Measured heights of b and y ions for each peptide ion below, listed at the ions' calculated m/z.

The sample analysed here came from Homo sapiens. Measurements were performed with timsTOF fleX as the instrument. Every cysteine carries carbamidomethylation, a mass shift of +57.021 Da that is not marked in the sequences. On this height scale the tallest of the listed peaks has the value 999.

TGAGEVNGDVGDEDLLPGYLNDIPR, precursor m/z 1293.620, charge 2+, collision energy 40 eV
614.326 762 y5
686.310 999 b8
900.406 131 b10
1044.547 605 y9
1542.692 342 b16

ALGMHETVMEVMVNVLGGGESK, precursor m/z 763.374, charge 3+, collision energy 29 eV
534.252 278 y6
550.249 533 b10^2+
595.316 999 y12^2+
599.783 488 b11^2+
647.336 777 y7
665.304 555 b12^2+
714.838 466 b13^2+
746.404 599 y8
771.859 688 b14^2+
821.393 899 b15^2+
860.447 988 y9
959.516 644 y10
1090.556 544 y11
1099.491 411 b10
1198.559 366 b11

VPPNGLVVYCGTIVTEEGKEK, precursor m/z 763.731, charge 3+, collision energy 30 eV
408.224 238 b4
461.272 423 y4
578.330 561 b6
590.314 476 y5
595.817 561 y11^2+
677.398 330 b7
776.466 85 b8
806.898 661 y14^2+
820.405 492 y7
856.432 784 y15^2+
919.473 415 y8
941.485 430 y17^2+
998.506 546 y18^2+
1032.557 85 y9
1047.033 999 y19^2+
1133.605 223 y10

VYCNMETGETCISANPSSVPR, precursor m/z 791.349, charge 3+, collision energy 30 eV
272.172 500 y2
321.682 527 y6^2+
378.704 303 y7^2+
457.738 999 y9^2+
458.272 313 y4
545.304 266 y5
642.357 719 y6
644.819 261 y12^2+
668.253 518 b5
756.400 163 y7
788.375 495 y15^2+
797.296 495 b6
827.437 65 y8
914.469 294 y9
955.365 243 b8
1027.553 42 y10
1084.407 271 b9
1185.455 173 b10
1345.486 233 b11

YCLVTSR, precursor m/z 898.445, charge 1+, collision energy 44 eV
324.101 999 b2
437.185 511 b3
536.254 133 b4
637.301 666 b5
735.382 544 y6

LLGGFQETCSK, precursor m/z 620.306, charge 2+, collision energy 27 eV
227.175 688 b2
616.345 669 b6
624.266 434 y5
745.388 481 b7
752.324 471 y6
899.393 481 y7
956.414 377 y8
1013.436 999 y9
1126.520 189 y10

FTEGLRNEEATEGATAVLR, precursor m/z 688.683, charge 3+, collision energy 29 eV
249.123 203 b2
288.203 288 y2
378.166 192 b3
387.271 209 y3
458.309 350 y4
459.256 519 y9^2+
494.775 412 y10^2+
538.754 542 b9^2+
559.356 265 y5
574.273 626 b10^2+
624.796 999 b11^2+
630.393 367 y6
687.415 926 y7
689.318 604 b12^2+
704.373 124 b6
717.828 711 b13^2+
753.347 356 b14^2+
803.871 401 b15^2+
815.431 469 y15^2+
816.457 469 y8
843.942 784 y16^2+
908.463 350 y17^2+
917.505 293 y9
947.458 175 b8
958.987 576 y18^2+
988.542 243 y10
1076.501 147 b9
1147.538 209 b10
1248.585 322 b11